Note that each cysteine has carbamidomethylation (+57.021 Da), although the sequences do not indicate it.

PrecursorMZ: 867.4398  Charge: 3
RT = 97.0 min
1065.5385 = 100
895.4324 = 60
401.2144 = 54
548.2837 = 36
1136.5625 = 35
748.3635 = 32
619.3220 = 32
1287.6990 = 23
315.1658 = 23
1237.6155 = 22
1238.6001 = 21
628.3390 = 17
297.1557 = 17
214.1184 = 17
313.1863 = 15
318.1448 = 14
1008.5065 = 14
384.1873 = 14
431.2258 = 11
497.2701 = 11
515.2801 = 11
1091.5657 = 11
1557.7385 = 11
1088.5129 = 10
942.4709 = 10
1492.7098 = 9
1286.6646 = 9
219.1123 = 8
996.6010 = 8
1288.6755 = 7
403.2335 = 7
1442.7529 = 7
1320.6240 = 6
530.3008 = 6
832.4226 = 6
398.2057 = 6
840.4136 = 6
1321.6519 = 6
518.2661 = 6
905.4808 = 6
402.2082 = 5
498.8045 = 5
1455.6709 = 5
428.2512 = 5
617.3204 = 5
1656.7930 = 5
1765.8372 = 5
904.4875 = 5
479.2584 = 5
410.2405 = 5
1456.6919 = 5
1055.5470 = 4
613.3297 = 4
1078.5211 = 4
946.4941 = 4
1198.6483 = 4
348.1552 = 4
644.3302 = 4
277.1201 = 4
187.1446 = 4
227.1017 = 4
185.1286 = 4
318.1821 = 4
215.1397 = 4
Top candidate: VNTLSPGYIVTAM[Oxidation]TAGLFEAFPER
ID confidence: secure
Modifications: oxidation on M13; Elemental formula: C118H182N28O36S; Calculated mass: 2599.2992 Da; Mass error: -0.6 ppm; Explained intensity: 68%; Bonds covered: 14 of 23; Protein match: Uncharacterized protein (SMACR_04992, A0A8S8ZZE8); Position in protein: 270-293; Organism: Sordaria macrospora; Residues whose order the peaks leave open: V1-N2, P6-Y8, I9-M13, P22-R24
Annotation:
| m/z | ion |
|---|---|
| 187.1446 | int TL-CO |
| 214.1184 | b2 |
| 215.1397 | int TL |
| 219.1123 | int AF |
| 227.1017 | int PE |
| 277.1201 | int FE |
| 297.1557 | b3-H2O |
| 315.1658 | b3 |
| 318.1448 | int PGY |
| 318.1821 | int GLF |
| 348.1552 | int FEA |
| 384.1873 | y3-NH3 |
| 401.2144 | y3 |
| 410.2405 | b4-H2O |
| 428.2512 | b4 |
| 431.2258 | int PGYI |
| 497.2701 | b5-H2O |
| 515.2801 | b5 |
| 530.3008 | int PGYIV |
| 548.2837 | y4 |
| 619.3220 | y5 |
| 748.3635 | y6 |
| 832.4226 | b8 |
| 895.4324 | y7 |
| 1008.5065 | y8 |
| 1065.5385 | y9 |
| 1078.5211 | y20-NH3²⁺ |
| 1136.5625 | y10 |
| 1198.6483 | b12-H2O |
| 1237.6155 | y11 |

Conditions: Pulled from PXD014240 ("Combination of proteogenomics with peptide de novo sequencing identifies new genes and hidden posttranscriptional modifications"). Species: Sordaria macrospora. Experimental condition: strain: R19027 (wild type); genotype: wild type; genome: PRJNA391581; material: mycelium; time: 7 days; medium: BMM liquid medium; method: trypsin digestion, pH 8. For digestion, trypsin was used.